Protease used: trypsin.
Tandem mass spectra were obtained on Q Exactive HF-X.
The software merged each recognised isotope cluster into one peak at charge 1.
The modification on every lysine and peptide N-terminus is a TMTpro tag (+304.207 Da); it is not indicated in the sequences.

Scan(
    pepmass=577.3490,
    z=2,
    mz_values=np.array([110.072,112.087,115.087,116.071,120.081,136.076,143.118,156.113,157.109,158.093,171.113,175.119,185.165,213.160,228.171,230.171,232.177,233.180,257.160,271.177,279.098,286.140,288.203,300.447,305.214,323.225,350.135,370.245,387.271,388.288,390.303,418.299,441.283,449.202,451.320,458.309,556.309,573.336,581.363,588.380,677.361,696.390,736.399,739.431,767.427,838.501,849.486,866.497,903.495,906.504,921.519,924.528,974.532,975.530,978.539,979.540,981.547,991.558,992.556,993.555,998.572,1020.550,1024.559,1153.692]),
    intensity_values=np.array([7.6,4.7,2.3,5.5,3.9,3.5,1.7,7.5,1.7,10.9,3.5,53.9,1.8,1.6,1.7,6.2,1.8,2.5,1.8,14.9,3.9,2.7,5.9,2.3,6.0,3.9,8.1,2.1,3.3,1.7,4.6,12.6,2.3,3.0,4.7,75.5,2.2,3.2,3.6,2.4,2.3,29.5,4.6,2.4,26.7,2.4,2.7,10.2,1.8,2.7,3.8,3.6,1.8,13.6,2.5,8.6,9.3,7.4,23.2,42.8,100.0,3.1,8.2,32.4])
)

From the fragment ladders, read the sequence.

Precursor neutral mass is 1152.683 Da (m/z 577.3490, charge state 2+).

y ladder, starting at 19.018 for water plus a proton, read from the C-terminus:
y1 175.119: +156.101 = R
y2 288.203: +113.084 = L/I
y3 387.271: +99.068 = V
y4 458.309: +71.038 = A
y5 573.336: +115.027 = D
y6 736.399: +163.063 = Y
Subtracting the last y ion from MH+: 417.29 = L/I with the terminal +304.21

From a start of one proton (1.007), the b ions read from the N-terminal end:
b1 418.299: +417.292 = L/I with the terminal +304.21
b2 581.363: +163.064 = Y
b3 696.390: +115.027 = D
b4 767.427: +71.037 = A
b5 866.497: +99.070 = V
Step from the last b ion to MH+ less water: 269.18 = a gap, perhaps L/I + R

The peptide comes out as LYDAVLR, calculated mass 1152.683 Da. Note that the steps do not separate L from I.

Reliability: 99%
Assigned peaks:
112.09  immonium R-NH3
136.08  immonium Y
143.12  internal AV-CO
157.11  y1-H2O
158.09  y1-NH3
171.11  internal AV
175.12  y1
185.17  internal VL-CO
213.16  internal VL
271.18  y2-NH3
279.10  internal YD
286.14  internal DAV
288.20  y2
305.21  intact tag
350.14  internal YDA
370.25  y3-NH3
387.27  y3
390.30  a1
418.30  b1
441.28  y4-NH3
449.20  internal YDAV
458.31  y4
556.31  y5-NH3
573.34  y5
581.36  b2
696.39  b3
736.40  y6
739.43  a4
767.43  b4
838.50  a5
866.50  b5
1153.69  precursor